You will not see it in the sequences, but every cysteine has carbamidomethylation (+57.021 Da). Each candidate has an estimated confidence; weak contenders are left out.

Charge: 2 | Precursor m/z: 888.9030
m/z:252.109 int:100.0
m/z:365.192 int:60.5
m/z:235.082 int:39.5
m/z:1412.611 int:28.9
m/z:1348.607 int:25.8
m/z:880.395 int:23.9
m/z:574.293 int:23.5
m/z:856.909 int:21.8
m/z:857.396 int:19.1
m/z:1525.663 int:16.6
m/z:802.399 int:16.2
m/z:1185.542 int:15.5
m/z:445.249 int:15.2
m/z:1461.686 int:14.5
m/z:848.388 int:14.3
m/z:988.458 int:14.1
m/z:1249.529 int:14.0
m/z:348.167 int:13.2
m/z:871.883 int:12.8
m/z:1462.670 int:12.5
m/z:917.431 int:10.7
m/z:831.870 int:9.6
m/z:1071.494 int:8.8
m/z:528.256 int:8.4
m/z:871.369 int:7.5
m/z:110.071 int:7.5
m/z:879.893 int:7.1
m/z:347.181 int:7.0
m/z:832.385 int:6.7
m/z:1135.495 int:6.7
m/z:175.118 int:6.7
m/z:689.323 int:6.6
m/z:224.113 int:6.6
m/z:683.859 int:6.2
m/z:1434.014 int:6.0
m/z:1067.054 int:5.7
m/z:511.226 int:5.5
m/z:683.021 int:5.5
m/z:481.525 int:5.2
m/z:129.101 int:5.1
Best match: NHLYNM(+15.99)ADIDEGVNR - very strong, 99%
Mods: oxidation on M6 | Precursor error: +1.0 ppm | Explained intensity: 76% | Backbone bonds with an ion: 12 of 14 | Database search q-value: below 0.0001 | Protein match: Galactosyl transferase GMA12/MNN10 family protein (AXG93_4079s1060, A0A176VTF4) | Location: 215-229 | Observed mass: 1775.791 Da | Order not shown by the fragments: G12-N14
Ion assignments:
m/z 110.071: imm H
m/z 175.118: y_1
m/z 224.113: a_2
m/z 235.082: b_2-NH3
m/z 252.109: b_2
m/z 347.181: b_3-H2O
m/z 348.167: b_3-NH3
m/z 365.192: b_3
m/z 445.249: y_4
m/z 511.226: b_4-NH3
m/z 528.256: b_4
m/z 574.293: y_5
m/z 689.323: y_6
m/z 802.399: y_7
m/z 831.870: y_14^2+
m/z 879.893: prec-H2O^2+
m/z 880.395: prec-NH3^2+
m/z 917.431: y_8
m/z 988.458: y_9
m/z 1135.495: y_10
m/z 1185.542: y_11-CH4SO
m/z 1249.529: y_11
m/z 1348.607: y_12-CH4SO
m/z 1412.611: y_12
m/z 1461.686: y_13-CH4SO

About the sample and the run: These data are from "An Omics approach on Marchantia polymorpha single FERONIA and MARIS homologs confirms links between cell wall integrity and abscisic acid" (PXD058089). Organism(s): Marchantia polymorpha. The sample: run type: fraction series; material: thallus with rhizoids; pooled conditions: Tak-1, Tak-2, Mpfer-1, Mpmri-1; extract: strong cation exchange fractionation; fraction: SCX fraction 8. Peptides were generated by digestion with trypsin. Mass spectrometer: Q Exactive Plus. Fragmentation method: HCD.